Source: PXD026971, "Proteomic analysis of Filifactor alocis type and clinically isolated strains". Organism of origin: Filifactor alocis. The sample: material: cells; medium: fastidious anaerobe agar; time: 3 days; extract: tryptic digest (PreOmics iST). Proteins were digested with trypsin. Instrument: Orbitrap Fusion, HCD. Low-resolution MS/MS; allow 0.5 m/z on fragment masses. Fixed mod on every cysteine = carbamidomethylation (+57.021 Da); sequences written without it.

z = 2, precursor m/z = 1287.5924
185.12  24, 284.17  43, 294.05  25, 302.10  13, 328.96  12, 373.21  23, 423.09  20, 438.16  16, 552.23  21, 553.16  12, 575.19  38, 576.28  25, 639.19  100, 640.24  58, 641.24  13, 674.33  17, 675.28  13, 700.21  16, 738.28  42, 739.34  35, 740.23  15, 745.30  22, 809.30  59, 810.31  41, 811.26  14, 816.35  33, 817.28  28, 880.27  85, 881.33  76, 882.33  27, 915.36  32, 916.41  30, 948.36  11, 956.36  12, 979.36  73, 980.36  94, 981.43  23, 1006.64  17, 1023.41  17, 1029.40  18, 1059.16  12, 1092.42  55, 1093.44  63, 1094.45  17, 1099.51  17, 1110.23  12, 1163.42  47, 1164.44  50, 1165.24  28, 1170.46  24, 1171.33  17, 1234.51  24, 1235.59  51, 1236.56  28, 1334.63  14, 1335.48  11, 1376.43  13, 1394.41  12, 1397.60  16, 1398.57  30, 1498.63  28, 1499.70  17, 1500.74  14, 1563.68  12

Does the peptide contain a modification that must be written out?
Yes, it is modified: oxidation on M23.

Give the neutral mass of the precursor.
2573.170 Da = 2 × (m/z − 1.00728).

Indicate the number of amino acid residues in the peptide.
Its length is 24 residues.

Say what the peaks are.
294.05 y2 | 423.09 y3 | 552.23 y4 | 639.19 y5 | 738.28 y6 | 809.30 y7 | 880.27 y8 | 979.36 y9 | 1092.42 y10 | 1163.42 y11 | 1234.51 y12 | 1397.60 y13 | 1498.63 y14 | 302.10 b3 | 373.21 b4 | 185.12 b2-H2O | 700.21 b7-H2O | 1059.16 b10-NH3 | 1394.41 b13-NH3 | 1499.70 y14 isotope

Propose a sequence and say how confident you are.
TTVATDENDETYAAIVAAVSEEM[Oxidation]K
Confidence in the match: 99%

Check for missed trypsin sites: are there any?
Zero.

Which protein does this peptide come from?
Sodium pump decarboxylase, gamma subunit (HMPREF0389_01466, D6GTM8), residues 65 to 88.